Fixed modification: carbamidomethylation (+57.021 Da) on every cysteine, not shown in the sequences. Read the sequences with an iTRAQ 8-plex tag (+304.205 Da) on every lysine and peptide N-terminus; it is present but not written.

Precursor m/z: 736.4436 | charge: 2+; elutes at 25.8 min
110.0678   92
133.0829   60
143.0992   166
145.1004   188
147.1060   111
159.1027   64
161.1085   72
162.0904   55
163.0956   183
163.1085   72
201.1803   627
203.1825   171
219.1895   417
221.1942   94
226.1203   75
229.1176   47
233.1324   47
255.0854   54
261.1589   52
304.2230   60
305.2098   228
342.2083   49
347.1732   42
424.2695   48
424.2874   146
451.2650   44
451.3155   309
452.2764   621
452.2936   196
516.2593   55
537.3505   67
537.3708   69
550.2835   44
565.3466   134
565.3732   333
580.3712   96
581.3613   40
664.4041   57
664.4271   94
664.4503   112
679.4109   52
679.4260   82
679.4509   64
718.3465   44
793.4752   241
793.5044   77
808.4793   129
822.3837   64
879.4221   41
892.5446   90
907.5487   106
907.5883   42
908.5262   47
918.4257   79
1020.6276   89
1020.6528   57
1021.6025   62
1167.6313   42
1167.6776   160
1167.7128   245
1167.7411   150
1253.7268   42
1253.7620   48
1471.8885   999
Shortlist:
#1 FIVEVEK [toss-up, 50%]
#2 FLVEVEK [toss-up, 50%]
Precursor neutral mass: 1470.873 Da
Marked peaks (best match):
424.2874 → a1
451.3155 → y1
452.2764 → b1
537.3708 → a2
565.3732 → b2
580.3712 → y2
664.4271 → b3
679.4260 → y3
793.4752 → b4
808.4793 → y4
892.5446 → b5
907.5487 → y5
1020.6276 → y6
1021.6025 → b6

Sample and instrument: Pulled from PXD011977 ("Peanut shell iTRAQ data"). Sampled organism(s): Arachis hypogaea. The sample: run type: fraction series; material: shell; extract: high-pH reversed-phase peptide fraction; itraq channels: mixed treatment conditions. The proteins were cleaved with trypsin. Spectra from TripleTOF 5600.